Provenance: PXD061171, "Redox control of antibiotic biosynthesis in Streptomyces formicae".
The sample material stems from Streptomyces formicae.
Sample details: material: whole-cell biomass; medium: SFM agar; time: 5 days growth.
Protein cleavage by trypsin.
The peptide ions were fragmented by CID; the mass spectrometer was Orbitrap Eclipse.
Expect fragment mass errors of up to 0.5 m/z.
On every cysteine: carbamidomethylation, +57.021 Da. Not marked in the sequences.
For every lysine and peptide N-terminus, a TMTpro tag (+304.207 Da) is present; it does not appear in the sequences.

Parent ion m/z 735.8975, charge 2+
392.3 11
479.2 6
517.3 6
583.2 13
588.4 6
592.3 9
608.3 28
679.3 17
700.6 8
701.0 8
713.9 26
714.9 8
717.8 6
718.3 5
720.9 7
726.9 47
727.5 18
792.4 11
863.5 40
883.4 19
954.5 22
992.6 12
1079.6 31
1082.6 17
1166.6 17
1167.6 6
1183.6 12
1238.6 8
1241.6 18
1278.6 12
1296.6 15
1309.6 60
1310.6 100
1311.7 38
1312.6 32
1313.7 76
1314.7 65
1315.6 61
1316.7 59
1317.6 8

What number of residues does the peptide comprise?
The peptide is 11 residues long.

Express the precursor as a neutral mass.
With 1.00728 as the proton mass, (m/z − 1.00728) × 2 = 1469.780 Da.

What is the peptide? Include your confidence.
{"SSEAGFAQTIR": "high"}

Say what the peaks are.
726.9 = precursor-H2O++ | 863.5 = y8 | 1079.6 = y10 | 608.3 = b3 | 954.5 = b7 | 883.4 = b6 | 679.3 = b4 | 1082.6 = b8 | 1166.6 = b9-NH3 | 1296.6 = b10 | 1183.6 = b9 | 992.6 = y9 | 1278.6 = b10-H2O | 392.3 = b1 | 792.4 = y7 | 588.4 = y5 | 1167.6 = b9-NH3 13C | 517.3 = y4 | 479.2 = b2

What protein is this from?
Secreted subtilisin-like protease (KY5_1732, A0A291Q4P7), residues 101 to 111.

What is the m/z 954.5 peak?
mz=954.5; ion=b7; description=the first 7 residues (SSEAGFA), charge 1+

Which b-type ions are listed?
b1, b2, b3, b4, b6, b7, b8, b9 and b10.